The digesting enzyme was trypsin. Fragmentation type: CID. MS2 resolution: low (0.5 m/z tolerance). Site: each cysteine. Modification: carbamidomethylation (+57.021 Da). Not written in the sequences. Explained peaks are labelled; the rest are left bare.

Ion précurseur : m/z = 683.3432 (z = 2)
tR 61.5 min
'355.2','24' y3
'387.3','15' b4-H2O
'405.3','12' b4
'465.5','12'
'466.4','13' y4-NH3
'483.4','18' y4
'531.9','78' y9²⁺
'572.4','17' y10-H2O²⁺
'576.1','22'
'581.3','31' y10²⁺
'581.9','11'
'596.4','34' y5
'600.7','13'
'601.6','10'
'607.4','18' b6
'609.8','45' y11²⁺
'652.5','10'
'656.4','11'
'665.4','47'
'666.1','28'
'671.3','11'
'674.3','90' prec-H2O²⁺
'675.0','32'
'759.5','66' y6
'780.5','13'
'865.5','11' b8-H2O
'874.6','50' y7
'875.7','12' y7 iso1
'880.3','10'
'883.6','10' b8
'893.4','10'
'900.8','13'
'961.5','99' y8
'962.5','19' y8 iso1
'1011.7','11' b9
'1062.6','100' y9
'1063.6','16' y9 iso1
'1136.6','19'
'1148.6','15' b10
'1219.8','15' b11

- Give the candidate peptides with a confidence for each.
  1. FGVTSDYLQHAK (confident)

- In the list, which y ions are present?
  y3, y4, y5, y6, y7, y8, y9, y10 and y11.

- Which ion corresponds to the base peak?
  m/z 1062.6 represents y9, namely the last 9 residues (TSDYLQHAK), charge 1+.

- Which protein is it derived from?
  Glutamate synthase, large subunit (gltB, A0A0H3KEH4), residues 912 to 923.

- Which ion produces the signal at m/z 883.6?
  m/z 883.6 corresponds to b8, i.e. the first 8 residues (FGVTSDYL), charge 1+.